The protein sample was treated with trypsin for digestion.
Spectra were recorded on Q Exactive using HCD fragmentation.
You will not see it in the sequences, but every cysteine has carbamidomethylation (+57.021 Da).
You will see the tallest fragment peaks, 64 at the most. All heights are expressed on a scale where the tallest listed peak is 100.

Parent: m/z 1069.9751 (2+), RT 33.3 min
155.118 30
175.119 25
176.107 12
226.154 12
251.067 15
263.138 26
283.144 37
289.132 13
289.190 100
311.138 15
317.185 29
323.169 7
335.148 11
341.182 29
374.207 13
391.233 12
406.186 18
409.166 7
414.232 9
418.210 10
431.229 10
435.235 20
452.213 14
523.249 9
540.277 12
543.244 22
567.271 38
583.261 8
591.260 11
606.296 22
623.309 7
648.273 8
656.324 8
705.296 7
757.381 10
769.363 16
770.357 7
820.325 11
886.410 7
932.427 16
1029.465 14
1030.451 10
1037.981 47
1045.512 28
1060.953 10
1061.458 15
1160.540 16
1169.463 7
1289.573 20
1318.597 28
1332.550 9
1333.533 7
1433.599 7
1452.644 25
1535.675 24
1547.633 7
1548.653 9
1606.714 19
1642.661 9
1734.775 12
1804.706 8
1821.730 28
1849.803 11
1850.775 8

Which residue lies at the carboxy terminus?
R, arginine.

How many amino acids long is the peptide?
Number of residues: 17.

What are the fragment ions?
175.119  y1
435.235  y3
606.296  y5
769.363  y6
932.427  y7
1045.512  y8
1160.540  y9
1289.573  y10
1452.644  y11
155.118  b1
226.154  b2
341.182  b3
540.277  b5
418.210  y3-NH3
1535.675  y12-CH4SO
1606.714  y13-CH4SO
1734.775  y14-CH4SO
1849.803  y15-CH4SO
323.169  b3-H2O
452.213  b4-NH3
1030.451  b9-CH4SO
1037.981  prec-CH4SO++
1061.458  prec-NH3++

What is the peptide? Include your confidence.
1) [Delta:H(2)C(2)]-KADQAM[Oxidation]YEDLYYGNPYR [0.85]
2) other [0.15]

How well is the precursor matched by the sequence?
Against the calculated m/z of 1069.9780, the error is -2.7 ppm.

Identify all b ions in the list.
b1, b2, b3 and b5.

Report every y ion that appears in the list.
y1, y3, y5, y6, y7, y8, y9, y10 and y11.

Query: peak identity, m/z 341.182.
m/z 341.182 is identified as b3, representing the first 3 residues (KAD), charge 1+.